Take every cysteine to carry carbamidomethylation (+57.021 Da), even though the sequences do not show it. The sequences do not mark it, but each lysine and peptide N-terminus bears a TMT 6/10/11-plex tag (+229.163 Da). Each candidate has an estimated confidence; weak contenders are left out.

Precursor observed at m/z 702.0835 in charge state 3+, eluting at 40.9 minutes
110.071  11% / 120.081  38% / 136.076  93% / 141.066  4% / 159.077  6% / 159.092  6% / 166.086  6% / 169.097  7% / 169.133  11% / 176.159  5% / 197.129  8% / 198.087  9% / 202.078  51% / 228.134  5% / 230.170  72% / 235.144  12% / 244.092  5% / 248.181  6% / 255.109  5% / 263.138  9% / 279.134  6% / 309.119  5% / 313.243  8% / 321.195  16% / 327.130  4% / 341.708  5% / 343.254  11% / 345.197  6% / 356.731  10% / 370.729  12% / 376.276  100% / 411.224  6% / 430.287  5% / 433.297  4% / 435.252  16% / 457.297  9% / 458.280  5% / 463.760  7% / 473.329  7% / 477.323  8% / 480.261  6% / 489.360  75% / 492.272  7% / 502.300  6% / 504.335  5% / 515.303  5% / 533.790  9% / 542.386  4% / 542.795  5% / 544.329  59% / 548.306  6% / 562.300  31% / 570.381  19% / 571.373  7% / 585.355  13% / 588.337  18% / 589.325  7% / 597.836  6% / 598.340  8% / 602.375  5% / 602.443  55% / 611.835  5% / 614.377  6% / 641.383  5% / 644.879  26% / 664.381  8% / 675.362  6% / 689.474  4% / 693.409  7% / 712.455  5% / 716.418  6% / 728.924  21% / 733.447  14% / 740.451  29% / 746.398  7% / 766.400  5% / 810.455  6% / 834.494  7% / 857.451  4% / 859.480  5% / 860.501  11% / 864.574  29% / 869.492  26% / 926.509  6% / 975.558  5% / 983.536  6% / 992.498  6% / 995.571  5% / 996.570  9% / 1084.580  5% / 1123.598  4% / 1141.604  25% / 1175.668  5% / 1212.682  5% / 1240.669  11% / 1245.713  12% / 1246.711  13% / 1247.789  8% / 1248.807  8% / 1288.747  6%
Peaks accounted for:
  376.28 y1
  489.36 y2
  602.44 y3
  864.57 y5
  343.25 b1
  430.29 b2
  544.33 b3
  641.38 b4
  740.45 b5
  869.49 b6
  926.51 b7
  983.54 b8
  1084.58 b9
  1141.60 b10
  1240.67 b11
  1123.60 b10-H2O
  712.46 a5
  1212.68 a11
  141.07 GT-H2O internal
  159.08 GT internal
  169.13 PV-CO internal
  197.13 PV internal
  235.14 VY-CO internal
  244.09 EGG internal
  263.14 VY internal
  136.08 imm. Y
  230.17 cleaved tag
Suggested sequence: LSNPVEGGTGVYVLIK (almost certain)
Modified residues: only the fixed ones | Molecular formula: C91[13C]8H164N20[15N]2O27 | Calculated mass: 2103.2345 Da | Mass error: -2.8 ppm | Backbone bonds with an ion: 14 of 15 | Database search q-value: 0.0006

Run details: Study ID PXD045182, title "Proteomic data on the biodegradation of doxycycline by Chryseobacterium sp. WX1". The sample was sourced from Chryseobacterium sp. P567. Sample conditions: strain: WX1; material: cells; time: 24 h; medium: doxycycline degradation medium. Protease for the digest: trypsin. Peptides were fragmented with HCD and the spectra were recorded on Orbitrap Exploris 480.